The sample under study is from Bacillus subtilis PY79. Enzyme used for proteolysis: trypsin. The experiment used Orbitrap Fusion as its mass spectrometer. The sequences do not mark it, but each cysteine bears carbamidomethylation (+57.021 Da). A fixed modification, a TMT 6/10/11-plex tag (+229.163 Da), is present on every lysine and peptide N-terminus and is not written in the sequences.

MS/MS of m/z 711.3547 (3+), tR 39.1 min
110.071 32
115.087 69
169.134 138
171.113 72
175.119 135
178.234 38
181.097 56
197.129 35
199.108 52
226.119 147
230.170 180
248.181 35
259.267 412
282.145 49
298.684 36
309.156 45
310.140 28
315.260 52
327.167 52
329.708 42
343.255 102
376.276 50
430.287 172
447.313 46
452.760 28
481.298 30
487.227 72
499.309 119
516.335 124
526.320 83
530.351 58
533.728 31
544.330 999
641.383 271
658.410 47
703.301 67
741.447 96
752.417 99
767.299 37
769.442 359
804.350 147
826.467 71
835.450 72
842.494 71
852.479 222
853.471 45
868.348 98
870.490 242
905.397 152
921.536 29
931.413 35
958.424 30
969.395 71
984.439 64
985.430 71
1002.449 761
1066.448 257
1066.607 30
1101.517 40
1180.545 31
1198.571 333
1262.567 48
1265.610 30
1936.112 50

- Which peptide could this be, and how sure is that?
  ISNPQTPVPTTSEM[+15.9949]NDR - very strong

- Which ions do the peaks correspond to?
  internal PV-28: 169.134
internal TP-28: 171.113
y(1): 175.119
internal TP-18: 181.097
internal PV: 197.129
internal TP: 199.108
internal PQ: 226.119
whole tag: 230.170
internal PQT-18: 309.156
a(1): 315.260
internal PQT: 327.167
b(1): 343.255
b(2): 430.287
y(4)-64: 487.227
a(3): 516.335
b(3)-18: 526.320
y(9)^2: 533.728
b(3): 544.330
b(4): 641.383
y(6)-64: 703.301
a(5): 741.447
b(5)-17: 752.417
y(6): 767.299
b(5): 769.442
y(7)-64: 804.350
a(6): 842.494
b(6)-18: 852.479
y(7): 868.348
b(6): 870.490
y(8)-64: 905.397
y(8): 969.395
y(9)-64: 1002.449
y(9): 1066.448
b(8): 1066.607
y(10)-64: 1101.517
y(11)-64: 1198.571
y(11): 1262.567

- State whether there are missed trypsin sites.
  None were missed.

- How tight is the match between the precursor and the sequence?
  Calc. m/z 711.3546, error +0.2 ppm.

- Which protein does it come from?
  Uncharacterized protein YusN (yusN, O32180), residues 8 to 24.

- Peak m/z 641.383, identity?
  The signal at m/z 641.383 is annotated b(4): the first 4 residues (ISNP), charge 1+.